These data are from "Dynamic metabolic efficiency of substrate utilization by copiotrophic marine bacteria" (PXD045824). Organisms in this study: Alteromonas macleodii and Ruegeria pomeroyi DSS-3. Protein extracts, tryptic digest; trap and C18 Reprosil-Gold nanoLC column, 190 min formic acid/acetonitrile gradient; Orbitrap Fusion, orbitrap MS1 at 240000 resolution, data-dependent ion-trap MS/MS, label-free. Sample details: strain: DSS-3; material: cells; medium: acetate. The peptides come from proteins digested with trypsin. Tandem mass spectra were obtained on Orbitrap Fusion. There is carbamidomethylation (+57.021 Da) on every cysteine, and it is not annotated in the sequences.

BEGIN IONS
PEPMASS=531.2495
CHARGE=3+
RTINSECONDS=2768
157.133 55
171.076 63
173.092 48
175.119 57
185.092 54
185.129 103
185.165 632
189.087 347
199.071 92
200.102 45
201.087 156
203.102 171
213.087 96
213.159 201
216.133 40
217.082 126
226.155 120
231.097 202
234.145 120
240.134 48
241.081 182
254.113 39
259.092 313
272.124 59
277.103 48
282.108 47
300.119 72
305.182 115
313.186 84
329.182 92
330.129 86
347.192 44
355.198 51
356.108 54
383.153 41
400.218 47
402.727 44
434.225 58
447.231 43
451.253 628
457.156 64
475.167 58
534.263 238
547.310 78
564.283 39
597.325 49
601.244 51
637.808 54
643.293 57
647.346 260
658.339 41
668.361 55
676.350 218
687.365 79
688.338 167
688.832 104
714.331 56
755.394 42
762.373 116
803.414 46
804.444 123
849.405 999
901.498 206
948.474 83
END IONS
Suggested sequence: DTTEEDPKELEASK
P(correct): 0.99
Modifications: none
Precursor mass error: +0.4 ppm
Matched intensity: 34%
Bond coverage: 9 of 13
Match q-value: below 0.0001
Organism: Ruegeria pomeroyi
Observed mass: 1590.727 Da
Residues the ladder does not order: D1-T2, E4-D6, S13-K14
Fragment matches: {"y8^2": 451.25, "a2": 189.09, "y6": 676.35, "y8": 901.50, "y12^2": 688.34, "b2": 217.08, "y7": 804.44, "y2": 234.15, "y3": 305.18, "b2-18": 199.07, "y5": 547.31, "b3-18": 300.12, "y4": 434.23, "TEED internal": 475.17, "PKELEA internal": 668.36, "y11^2": 637.81, "PKE internal": 355.20, "PKELE internal": 597.33, "y7^2": 402.73, "y6-18": 658.34, "y2-18": 216.13, "y10-18^2": 564.28}
Probably co-isolated: LVSDISNASR, 2+, precursor 531.28. Ions: y1 175.12, b2 213.16, y4 447.23, y5 534.26, y6 647.35, y7 762.37, y8 849.41, y9 948.47